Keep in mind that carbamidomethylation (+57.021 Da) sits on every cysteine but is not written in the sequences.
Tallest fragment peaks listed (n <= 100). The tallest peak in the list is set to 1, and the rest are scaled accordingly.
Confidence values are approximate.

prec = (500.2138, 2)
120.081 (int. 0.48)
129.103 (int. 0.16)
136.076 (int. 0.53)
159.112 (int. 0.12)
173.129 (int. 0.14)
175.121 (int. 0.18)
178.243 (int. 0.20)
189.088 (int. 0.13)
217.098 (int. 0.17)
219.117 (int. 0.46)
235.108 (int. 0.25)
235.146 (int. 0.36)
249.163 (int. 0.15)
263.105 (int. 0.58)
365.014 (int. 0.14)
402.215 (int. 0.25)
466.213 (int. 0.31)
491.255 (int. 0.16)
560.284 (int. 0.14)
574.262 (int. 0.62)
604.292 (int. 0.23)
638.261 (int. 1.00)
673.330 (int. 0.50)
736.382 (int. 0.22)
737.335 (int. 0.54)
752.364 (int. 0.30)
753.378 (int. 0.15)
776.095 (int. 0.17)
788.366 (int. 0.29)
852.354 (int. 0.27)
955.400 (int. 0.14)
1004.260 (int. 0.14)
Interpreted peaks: 175.121 is y1, 466.213 is y4, 638.261 is y6, 737.335 is y7, 852.354 is y8, 263.105 is b2, 402.215 is y4-64, 574.262 is y6-64, 673.330 is y7-64, 788.366 is y8-64, 235.108 is a2, 120.081 is Imm-F
Sequences that fit: {"FDVGDGM[+15.9949]SR": "99%"}
Modifications: oxidation on M7; Molecular formula: C40H62N12O16S; Monoisotopic mass: 998.4127 Da; Error: +0.3 ppm; Protein match: Probable nuclear transport factor 2 (ran-4, Q21735); Protein positions: 22-30; Taxon: Caenorhabditis elegans; Precursor neutral mass: 998.413 Da; Order taken from the database: G4-D5, G6-S8

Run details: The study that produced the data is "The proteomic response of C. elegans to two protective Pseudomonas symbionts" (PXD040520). The analysed material came from Caenorhabditis elegans. Sample conditions: material: whole body; genotype: wild type; treatment: Pseudomonas lurida MYb11; time: 12 h post L4 (young adult); medium: peptone-free medium plates. The proteins had been digested by trypsin. Peptides were fragmented with HCD and the spectra were recorded on Orbitrap Fusion Lumos.